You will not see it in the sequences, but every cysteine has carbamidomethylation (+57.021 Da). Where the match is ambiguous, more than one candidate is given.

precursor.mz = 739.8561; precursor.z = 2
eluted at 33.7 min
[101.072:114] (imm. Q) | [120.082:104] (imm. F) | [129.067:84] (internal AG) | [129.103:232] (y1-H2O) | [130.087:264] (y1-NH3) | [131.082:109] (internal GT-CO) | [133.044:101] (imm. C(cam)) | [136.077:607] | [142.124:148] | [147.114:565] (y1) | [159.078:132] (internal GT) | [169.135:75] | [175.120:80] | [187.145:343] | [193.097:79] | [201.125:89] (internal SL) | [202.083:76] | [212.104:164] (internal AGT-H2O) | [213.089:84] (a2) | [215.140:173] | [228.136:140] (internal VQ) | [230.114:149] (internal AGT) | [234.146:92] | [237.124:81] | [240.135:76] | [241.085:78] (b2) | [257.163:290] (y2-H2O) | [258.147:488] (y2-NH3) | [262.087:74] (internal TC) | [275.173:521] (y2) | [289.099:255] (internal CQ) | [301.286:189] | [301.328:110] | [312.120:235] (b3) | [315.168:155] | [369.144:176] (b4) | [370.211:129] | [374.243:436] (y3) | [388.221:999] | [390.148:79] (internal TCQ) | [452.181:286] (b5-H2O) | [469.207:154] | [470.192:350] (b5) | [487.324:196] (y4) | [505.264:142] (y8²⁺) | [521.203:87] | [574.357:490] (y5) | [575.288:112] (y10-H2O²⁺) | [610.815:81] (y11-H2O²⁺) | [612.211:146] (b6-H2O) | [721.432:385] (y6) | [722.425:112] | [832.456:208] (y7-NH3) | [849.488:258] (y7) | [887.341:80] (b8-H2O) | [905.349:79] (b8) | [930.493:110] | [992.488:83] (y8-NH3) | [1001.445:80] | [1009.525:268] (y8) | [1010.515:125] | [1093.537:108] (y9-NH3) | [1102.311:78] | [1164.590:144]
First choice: (pyro)-QEAGTCQFSLVQK 99%
PTMs: cyclisation to pyroglutamate on the N-terminus; Molecular formula: C63H99N17O22S; Intensity explained: 66%; Bond coverage: 11 of 12; Observed mass: 1477.698 Da

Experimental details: Taxon: Homo sapiens. Sample conditions: material: explant culture medium; clinical group: normal (Collins grade 0-1); treatment: mechanical injury + TNF-alpha/IL-6/sIL-6R; dose: 60% strain impact; 25 ng/mL TNF-alpha + 50 ng/mL IL-6 + 250 ng/mL sIL-6R; time: pooled medium days 3-21; medium: low-glucose phenol red-free DMEM. Protein digestion was performed with trypsin. Tandem mass spectra were obtained on Q Exactive HF-X by means of HCD fragmentation.